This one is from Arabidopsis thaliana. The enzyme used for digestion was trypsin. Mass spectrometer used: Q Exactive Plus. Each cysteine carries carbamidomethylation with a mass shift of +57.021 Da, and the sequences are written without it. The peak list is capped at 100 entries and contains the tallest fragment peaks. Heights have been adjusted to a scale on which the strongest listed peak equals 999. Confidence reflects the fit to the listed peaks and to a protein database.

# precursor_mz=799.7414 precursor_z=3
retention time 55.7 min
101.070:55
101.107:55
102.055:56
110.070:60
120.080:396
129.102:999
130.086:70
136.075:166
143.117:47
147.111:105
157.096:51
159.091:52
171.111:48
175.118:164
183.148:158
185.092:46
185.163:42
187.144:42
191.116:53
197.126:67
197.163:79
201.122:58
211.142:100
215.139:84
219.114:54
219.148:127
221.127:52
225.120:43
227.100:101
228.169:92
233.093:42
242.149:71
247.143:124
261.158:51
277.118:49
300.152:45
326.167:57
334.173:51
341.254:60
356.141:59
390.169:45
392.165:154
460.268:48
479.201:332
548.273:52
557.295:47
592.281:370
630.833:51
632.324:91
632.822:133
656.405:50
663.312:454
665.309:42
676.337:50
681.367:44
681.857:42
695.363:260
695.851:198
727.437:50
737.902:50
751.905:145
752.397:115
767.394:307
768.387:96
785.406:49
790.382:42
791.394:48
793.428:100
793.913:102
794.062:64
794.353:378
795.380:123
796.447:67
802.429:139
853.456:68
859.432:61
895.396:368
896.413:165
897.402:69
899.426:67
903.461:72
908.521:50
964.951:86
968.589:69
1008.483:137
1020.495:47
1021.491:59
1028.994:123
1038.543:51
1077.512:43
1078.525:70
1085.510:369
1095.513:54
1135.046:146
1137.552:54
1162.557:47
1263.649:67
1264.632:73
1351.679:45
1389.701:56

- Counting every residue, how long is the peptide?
  Residue count: 20.

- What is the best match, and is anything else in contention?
  KVLQMLRDEFELTMALSGCR
Match confidence: 99%

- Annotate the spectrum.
  175.118: y1 | 392.165: y3 | 479.201: y4 | 592.281: y5 | 663.312: y6 | 794.353: y7 | 895.396: y8 | 1008.483: y9 | 1137.552: y10 | 899.426: y15++ | 964.951: y16++ | 1028.994: y17++ | 1085.510: y18++ | 1135.046: y19++ | 228.169: b2 | 341.254: b3 | 557.295: b9++ | 630.833: b10++ | 1389.701: b11 | 695.363: b11++ | 751.905: b12++ | 802.429: b13++ | 903.461: b15++ | 211.142: b2-NH3 | 793.428: b13-H2O++ | 793.913: b13-NH3++ | 859.432: b14-NH3++ | 101.107: a1 | 794.062: precursor-NH3+++ | 187.144: internal-LT-CO | 197.126: internal-LT-H2O | 201.122: internal-LS | 215.139: internal-LT | 233.093: internal-TM | 242.149: internal-LQ | 277.118: internal-EF | 101.070: imm Q | 102.055: imm E | 120.080: imm F